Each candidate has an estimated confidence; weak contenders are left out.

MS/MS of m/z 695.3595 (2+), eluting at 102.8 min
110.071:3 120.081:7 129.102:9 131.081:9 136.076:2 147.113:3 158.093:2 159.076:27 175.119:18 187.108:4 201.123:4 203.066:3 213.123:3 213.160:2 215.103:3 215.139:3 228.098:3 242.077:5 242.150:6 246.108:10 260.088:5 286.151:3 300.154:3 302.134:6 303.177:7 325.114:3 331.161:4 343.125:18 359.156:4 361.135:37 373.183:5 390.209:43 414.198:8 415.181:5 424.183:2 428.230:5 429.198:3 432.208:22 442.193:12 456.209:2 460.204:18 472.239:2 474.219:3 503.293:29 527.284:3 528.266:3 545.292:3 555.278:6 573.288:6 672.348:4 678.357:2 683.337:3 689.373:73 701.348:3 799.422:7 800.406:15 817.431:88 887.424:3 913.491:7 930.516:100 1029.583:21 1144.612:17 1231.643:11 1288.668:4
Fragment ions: y1 +R 175.119; y2 +Q 303.177; y3 +S 390.209; y4 +I 503.293; y5 +W 689.373; y6 +Q 817.431; y7 +L 930.516; y8 +V 1029.583; y9 +D 1144.612; y10 +S 1231.643; y11 +G 1288.668; b2 +TG 159.076; b3 +S 246.108; b4 +D 361.135; b5 +V 460.204; b6 +L 573.288; b7 +Q 701.348; b8 +W 887.424; y1-NH3 158.093; y2-NH3 286.151; y3-NH3 373.183; y5-NH3 672.348; y6-H2O 799.422; y6-NH3 800.406; y7-NH3 913.491; b3-H2O 228.098; b4-H2O 343.125; b5-H2O 442.193; b6-H2O 555.278; b7-H2O 683.337; a2 131.081; a5 432.208; a6 545.292; int. DV-CO 187.108; int. IS 201.123; int. SD 203.066; int. VL 213.160; int. DV 215.103; int. GSD-H2O 242.077; int. LQ 242.150; int. GSD 260.088; int. SDV 302.134; int. GSDV 359.156; int. LQW 428.230
Suggested sequence: TGSDVLQWISQR (confidence 0.99)
PTMs: none; Calculated monoisotopic mass: 1388.7048 Da; Precursor error: -0.3 ppm; Share of listed intensity explained: 90%; Organism: Bos taurus; Termini: one end was not made by the enzyme

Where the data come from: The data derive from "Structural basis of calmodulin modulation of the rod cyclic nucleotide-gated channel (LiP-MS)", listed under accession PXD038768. The sample is from Bos taurus. Digested with trypsin. Data were collected with HCD fragmentation on Orbitrap Exploris 480.